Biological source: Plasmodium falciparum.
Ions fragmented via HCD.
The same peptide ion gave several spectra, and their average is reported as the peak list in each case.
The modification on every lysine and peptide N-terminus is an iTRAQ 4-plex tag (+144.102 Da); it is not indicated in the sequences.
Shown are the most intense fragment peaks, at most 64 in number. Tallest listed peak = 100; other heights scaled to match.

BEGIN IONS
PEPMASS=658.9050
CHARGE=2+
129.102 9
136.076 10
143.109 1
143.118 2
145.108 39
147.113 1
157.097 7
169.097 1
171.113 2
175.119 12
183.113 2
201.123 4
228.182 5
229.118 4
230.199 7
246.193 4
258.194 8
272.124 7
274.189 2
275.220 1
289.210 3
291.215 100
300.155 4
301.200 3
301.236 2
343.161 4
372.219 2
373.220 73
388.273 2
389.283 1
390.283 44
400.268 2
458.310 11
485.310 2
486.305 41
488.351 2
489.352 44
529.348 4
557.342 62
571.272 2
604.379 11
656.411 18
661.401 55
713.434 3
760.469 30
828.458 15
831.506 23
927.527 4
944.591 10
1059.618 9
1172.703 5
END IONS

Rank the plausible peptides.
1. IDLAVGDVVK (0.99)

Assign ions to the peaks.
129.10 = int. VG-CO, 143.12 = int. AV-CO, 145.11 = whole tag, 157.10 = int. VG, 171.11 = int. AV, 201.12 = int. DL-CO, 229.12 = int. DL, 230.20 = a1+, 258.19 = b1+, 272.12 = int. VGD, 274.19 = y1-NH3+, 291.22 = y1+, 300.16 = int. DLA, 343.16 = int. AVGD, 373.22 = b2+, 390.28 = y2+, 458.31 = a3+, 486.31 = b3+, 489.35 = y3+, 529.35 = a4+, 557.34 = b4+, 604.38 = y4+, 656.41 = b5+, 661.40 = y5+, 713.43 = b6+, 760.47 = y6+, 828.46 = b7+, 831.51 = y7+, 927.53 = b8+, 944.59 = y8+, 1059.62 = y9+

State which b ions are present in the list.
b1, b2, b3, b4, b5, b6, b7 and b8.

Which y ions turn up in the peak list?
y1, y2, y3, y4, y5, y6, y7, y8 and y9.

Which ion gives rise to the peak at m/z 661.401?
For m/z 661.401, the assignment is y5+: the last 5 residues (GDVVK), charge 1+.